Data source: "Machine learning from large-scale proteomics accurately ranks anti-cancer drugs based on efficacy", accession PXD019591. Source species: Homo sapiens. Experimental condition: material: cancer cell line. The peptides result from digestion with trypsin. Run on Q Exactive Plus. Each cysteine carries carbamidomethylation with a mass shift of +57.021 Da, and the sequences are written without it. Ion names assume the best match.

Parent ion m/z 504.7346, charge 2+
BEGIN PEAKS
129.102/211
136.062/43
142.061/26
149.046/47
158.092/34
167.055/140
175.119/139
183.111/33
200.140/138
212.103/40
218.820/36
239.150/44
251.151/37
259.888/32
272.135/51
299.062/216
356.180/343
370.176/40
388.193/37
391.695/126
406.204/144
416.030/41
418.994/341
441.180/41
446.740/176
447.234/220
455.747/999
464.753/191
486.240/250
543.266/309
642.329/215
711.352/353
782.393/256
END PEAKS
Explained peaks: 175.12 [y1], 406.20 [y4], 543.27 [y5], 272.14 [y5²⁺], 642.33 [y6], 200.14 [b2], 158.09 [y1-NH3], 388.19 [y4-H2O], 711.35 [y7-H3PO4], 356.18 [y7-H3PO4²⁺], 782.39 [y8-H3PO4], 391.70 [y8-H3PO4²⁺], 183.11 [b2-NH3], 455.75 [precursor-H3PO4²⁺]
Best hit: KAS[Phospho]VHSSGR
Match probability: 0.99
Elemental formula: C37H66N15O16P
Precursor error: -0.3 ppm
Matched intensity: 59%
Backbone bonds with an ion: 5 of 8
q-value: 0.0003